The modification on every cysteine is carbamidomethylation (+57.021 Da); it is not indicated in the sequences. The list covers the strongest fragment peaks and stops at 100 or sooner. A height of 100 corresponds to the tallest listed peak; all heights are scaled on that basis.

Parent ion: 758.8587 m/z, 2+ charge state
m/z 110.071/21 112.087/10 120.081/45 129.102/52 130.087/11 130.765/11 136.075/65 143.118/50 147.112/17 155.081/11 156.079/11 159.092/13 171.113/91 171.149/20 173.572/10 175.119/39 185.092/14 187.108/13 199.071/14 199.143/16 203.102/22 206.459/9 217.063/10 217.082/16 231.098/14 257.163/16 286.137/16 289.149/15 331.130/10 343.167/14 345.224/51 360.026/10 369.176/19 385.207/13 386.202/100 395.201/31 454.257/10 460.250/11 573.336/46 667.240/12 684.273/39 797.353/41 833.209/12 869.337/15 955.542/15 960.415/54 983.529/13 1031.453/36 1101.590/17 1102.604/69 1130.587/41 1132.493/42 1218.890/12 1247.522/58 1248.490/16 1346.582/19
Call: VAVDTAYLCEYRG
Est. probability: 99%
Modifications: only the fixed ones
Chemical formula: C66H101N17O22S
Calculated mass: 1515.7028 Da
Precursor error: +0.0 ppm
Intensity explained: 39%
Fragment annotation:
m/z 395.201: y(3)
m/z 684.273: y(5)
m/z 797.353: y(6)
m/z 960.415: y(7)
m/z 1031.453: y(8)
m/z 1132.493: y(9)
m/z 1247.522: y(10)
m/z 1346.582: y(11)
m/z 171.113: b(2)
m/z 385.207: b(4)
m/z 667.240: y(5)-NH3
m/z 143.118: a(2)
m/z 286.137: internal AVD
m/z 112.087: imm. R-NH3
m/z 136.075: imm. Y

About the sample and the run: Digestion protease: trypsin. Spectra from Q Exactive, fragmentation method HCD.